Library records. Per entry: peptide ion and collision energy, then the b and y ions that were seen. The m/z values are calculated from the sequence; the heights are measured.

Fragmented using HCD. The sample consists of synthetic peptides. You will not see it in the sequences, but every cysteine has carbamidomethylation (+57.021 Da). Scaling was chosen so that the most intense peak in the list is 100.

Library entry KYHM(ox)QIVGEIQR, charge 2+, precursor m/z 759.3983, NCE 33
175.119,"32" y_1
292.166,"8" b_2
303.178,"10" y_2
416.262,"23" y_3
429.224,"33" b_3
545.290,"10" y_9^2
545.304,"10" y_4
576.260,"2" b_4
602.326,"55" y_5
613.819,"100" y_10^2
695.351,"29" y_11^2
701.394,"57" y_6
814.478,"35" y_7
817.403,"8" b_6
916.471,"5" b_7
942.537,"68" y_8
1089.572,"30" y_9
1102.535,"4" b_9
1215.619,"2" b_10
1226.631,"7" y_10
1389.694,"3" y_11

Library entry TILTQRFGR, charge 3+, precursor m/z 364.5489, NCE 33
175.119,"21" y_1
215.139,"10" b_2
332.188,"5" y_5^2
379.209,"7" y_3
382.712,"19" y_6^2
430.753,"7" b_7^2
439.254,"100" y_7^2
495.796,"13" y_8^2
535.310,"3" y_4

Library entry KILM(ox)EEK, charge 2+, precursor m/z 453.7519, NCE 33
147.113,"30" y_1
242.186,"10" b_2
276.155,"28" y_2
355.270,"5" b_3
405.198,"10" y_3
552.233,"23" y_4
631.348,"5" b_5
665.317,"100" y_5
760.391,"9" b_6
778.401,"63" y_6

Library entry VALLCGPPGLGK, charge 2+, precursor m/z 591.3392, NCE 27
147.113,"3" y_1
171.113,"51" b_2
204.134,"20" y_2
284.197,"100" b_3
284.676,"1" y_6^2
317.218,"3" y_3
374.240,"4" y_4
393.202,"26" y_8^2
397.281,"19" b_4
449.744,"22" y_9^2
471.293,"7" y_5
506.286,"30" y_10^2
541.805,"7" y_11^2
557.312,"6" b_5
568.345,"32" y_6
614.333,"4" b_6
625.367,"71" y_7
711.386,"1" b_7
785.397,"98" y_8
808.439,"2" b_8
865.460,"1" b_9
898.482,"41" y_9
978.544,"3" b_10
1011.566,"16" y_10
1035.566,"1" b_11
1082.603,"5" y_11

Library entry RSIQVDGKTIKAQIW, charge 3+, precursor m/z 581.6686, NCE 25
205.097,"63" y_1
243.145,"7" b_4^2
318.181,"26" y_2
350.193,"2" b_6^2
357.224,"6" b_3
442.751,"4" b_8^2
485.283,"26" b_4
493.275,"13" b_9^2
522.814,"52" y_9^2
549.817,"18" b_10^2
580.327,"2" y_10^2
584.352,"15" b_5
613.864,"14" b_11^2
645.372,"8" y_5
649.383,"10" b_12^2
699.378,"71" b_6
713.412,"58" b_13^2
756.400,"14" b_7
758.456,"9" y_6
769.954,"100" b_14^2
859.504,"25" y_7
884.495,"8" b_8
1044.620,"3" y_9
1159.647,"3" y_10

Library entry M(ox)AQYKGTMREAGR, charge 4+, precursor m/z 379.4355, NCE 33
175.119,"8" y_1
219.080,"1" b_2
232.140,"4" y_2
294.664,"4" y_5^2
303.178,"9" y_3
335.847,"2" y_9^3
347.138,"1" b_3
360.185,"18" y_6^2
410.708,"14" y_7^2
432.220,"8" y_4
432.887,"1" y_11^3
439.219,"100" y_8^2
456.566,"2" y_12^3
503.267,"20" y_9^2
584.798,"13" y_10^2
648.828,"1" y_11^2

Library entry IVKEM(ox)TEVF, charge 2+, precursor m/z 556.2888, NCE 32
166.086,"100" y_1
213.160,"24" b_2
265.155,"38" y_2
424.215,"14" b_7^2
718.380,"15" b_6
847.423,"43" b_7
899.418,"23" y_7
946.491,"11" b_8

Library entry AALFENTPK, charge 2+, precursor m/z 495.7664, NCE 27
143.081,"27" b_2
244.166,"13" y_2
256.166,"23" b_3
345.213,"3" y_3
368.187,"7" y_6^2
403.234,"2" b_4
424.729,"33" y_7^2
459.256,"10" y_4
460.248,"3" y_8^2
532.277,"1" b_5
588.299,"50" y_5
646.320,"1" b_6
735.367,"100" y_6
747.367,"1" b_7
848.451,"36" y_7
919.488,"4" y_8

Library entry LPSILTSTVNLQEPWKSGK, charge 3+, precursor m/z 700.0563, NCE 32
147.113,"14" y_1
204.134,"15" y_2
211.144,"35" b_2
291.166,"33" y_3
298.176,"46" b_3
351.700,"14" y_6^2
411.260,"28" b_4
419.261,"21" y_4
524.344,"12" b_5
536.793,"10" y_9^2
593.814,"12" y_10^2
605.341,"9" y_5
625.392,"5" b_6
643.349,"12" y_11^2
693.872,"6" y_12^2
702.393,"100" y_6
712.424,"4" b_7
737.388,"22" y_13^2
787.912,"49" y_14^2
831.436,"29" y_7
844.454,"43" y_15^2
900.996,"14" y_16^2
912.540,"19" b_9
944.512,"39" y_17^2
959.495,"29" y_8
993.039,"9" y_18^2
1026.583,"15" b_10
1072.579,"15" y_9
1186.621,"29" y_10
1285.690,"10" y_11
1386.738,"3" y_12
1473.770,"5" y_13
1574.817,"3" y_14